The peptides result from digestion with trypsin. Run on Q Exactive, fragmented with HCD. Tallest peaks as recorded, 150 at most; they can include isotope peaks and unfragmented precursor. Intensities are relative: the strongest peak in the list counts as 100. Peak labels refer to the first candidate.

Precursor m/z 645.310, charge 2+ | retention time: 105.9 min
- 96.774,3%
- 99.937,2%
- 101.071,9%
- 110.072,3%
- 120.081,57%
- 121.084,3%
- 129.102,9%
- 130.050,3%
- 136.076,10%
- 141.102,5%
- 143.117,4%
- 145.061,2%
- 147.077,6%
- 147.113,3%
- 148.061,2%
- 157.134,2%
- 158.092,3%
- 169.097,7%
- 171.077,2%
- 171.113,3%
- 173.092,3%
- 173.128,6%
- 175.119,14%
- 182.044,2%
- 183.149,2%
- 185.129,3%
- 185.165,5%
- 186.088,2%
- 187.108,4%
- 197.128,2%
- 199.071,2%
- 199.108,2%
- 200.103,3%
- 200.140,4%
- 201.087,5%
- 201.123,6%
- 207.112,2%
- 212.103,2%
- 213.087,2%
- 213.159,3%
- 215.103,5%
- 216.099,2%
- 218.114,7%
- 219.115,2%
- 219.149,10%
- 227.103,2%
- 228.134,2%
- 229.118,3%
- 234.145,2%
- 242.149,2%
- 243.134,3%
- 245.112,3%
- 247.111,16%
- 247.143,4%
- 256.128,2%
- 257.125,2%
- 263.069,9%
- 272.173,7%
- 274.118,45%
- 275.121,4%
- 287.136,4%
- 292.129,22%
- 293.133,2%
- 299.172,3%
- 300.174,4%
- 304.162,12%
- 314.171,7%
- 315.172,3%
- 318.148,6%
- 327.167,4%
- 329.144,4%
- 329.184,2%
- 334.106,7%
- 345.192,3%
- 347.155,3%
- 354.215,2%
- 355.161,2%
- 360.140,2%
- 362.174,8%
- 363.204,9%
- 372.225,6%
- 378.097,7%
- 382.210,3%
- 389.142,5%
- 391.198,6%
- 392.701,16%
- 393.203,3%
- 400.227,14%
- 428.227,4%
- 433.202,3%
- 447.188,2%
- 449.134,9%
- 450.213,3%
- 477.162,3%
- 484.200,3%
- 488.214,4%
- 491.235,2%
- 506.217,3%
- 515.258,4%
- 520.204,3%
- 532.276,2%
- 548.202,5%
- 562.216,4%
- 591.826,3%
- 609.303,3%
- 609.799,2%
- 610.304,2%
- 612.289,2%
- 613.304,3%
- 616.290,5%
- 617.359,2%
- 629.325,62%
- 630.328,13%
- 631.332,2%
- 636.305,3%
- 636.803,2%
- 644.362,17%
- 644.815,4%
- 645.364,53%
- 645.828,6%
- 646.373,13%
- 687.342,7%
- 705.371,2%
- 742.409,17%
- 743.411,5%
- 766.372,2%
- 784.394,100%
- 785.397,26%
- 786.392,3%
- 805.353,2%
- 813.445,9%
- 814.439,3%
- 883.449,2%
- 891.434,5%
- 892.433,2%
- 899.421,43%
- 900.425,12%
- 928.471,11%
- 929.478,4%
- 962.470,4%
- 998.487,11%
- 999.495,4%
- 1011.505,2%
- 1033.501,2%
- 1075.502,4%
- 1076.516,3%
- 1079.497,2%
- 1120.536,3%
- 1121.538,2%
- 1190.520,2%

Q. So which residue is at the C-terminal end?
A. R, that is, arginine.

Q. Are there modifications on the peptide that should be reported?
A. Yes, report oxidation on M3.

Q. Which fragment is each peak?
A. {"175.119": "y1", "304.162": "y2", "433.202": "y3", "532.276": "y4", "629.325": "y5", "742.409": "y6", "813.445": "y7", "928.471": "y8", "1075.502": "y9", "215.103": "b2", "477.162": "b4", "548.202": "b5", "158.092": "y1-NH3", "287.136": "y2-NH3", "1011.505": "y9-CH4SO", "484.200": "b5-CH4SO", "187.108": "a2", "520.204": "a5", "613.304": "precursor-CH4SO++", "636.305": "precursor-H2O++", "630.328": "y5 isotope", "631.332": "y5 2nd isotope", "636.803": "precursor-H2O++ isotope", "743.411": "y6 isotope", "929.478": "y8 isotope"}

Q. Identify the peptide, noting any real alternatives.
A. VDM(ox)DALPVEER
Probability: 0.99

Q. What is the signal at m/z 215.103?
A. That peak, m/z 215.103, is b2: the first 2 residues (VD), charge 1+.

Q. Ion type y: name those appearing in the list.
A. y1, y2, y3, y4, y5, y6, y7, y8 and y9.